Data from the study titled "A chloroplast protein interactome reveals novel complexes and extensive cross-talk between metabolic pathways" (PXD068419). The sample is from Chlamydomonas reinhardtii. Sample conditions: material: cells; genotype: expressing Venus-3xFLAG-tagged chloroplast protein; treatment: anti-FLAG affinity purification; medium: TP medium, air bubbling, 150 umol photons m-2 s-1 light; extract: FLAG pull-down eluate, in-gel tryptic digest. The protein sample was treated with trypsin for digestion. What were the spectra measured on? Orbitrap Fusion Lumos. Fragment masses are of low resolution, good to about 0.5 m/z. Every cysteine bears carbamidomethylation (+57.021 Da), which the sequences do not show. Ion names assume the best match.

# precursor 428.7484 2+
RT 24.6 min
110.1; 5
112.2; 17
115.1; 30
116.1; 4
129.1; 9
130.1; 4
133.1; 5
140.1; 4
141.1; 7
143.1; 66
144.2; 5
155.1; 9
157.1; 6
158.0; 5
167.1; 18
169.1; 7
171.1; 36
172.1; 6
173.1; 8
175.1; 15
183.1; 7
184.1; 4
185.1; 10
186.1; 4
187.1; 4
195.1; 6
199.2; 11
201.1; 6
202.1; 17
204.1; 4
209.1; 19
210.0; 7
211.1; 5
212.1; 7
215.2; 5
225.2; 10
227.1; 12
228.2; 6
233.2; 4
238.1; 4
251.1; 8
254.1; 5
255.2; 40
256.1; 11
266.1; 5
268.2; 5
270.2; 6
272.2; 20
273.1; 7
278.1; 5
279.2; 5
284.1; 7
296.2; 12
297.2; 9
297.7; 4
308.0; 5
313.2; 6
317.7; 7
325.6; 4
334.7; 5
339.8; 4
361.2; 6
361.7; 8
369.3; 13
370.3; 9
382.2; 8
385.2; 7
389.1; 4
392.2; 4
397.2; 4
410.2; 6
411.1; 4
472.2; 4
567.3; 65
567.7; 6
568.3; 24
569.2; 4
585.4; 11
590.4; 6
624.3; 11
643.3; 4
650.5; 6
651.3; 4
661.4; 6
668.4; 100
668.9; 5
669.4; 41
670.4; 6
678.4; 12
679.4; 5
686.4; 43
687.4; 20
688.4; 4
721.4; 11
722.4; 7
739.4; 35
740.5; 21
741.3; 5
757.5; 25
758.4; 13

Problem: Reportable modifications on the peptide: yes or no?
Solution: No.

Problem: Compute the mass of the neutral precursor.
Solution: Neutral mass = 2 × (m/z − 1.00728) = 855.482 Da.

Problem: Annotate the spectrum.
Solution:
mz,ion
175.1,y1
757.5,y7
215.2,b2
157.1,y1-H2O
255.2,y2-NH3
567.3,b6-H2O
187.1,a2
272.2,b3 or y2
585.4,y5 or b6
758.4,y7 isotope

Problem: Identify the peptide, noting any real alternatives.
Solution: VDGLSLPR
Conf.: very strong

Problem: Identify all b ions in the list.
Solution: b2.